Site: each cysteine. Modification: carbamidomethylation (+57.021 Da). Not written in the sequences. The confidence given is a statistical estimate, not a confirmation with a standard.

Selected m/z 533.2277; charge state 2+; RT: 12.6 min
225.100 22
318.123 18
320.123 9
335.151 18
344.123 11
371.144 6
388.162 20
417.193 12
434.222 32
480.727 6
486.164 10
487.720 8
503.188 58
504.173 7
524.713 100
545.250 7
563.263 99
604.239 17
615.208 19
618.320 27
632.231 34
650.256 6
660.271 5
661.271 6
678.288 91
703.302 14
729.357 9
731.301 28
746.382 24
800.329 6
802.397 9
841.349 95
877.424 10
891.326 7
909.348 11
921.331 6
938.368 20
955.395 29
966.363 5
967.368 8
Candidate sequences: unassigned
Precursor neutral mass: 1064.441 Da

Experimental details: Species: Adineta vaga. Sample conditions: material: whole animal soluble protein extract. Proteins were proteolysed with trypsin. Tandem mass spectra were obtained on timsTOF Pro.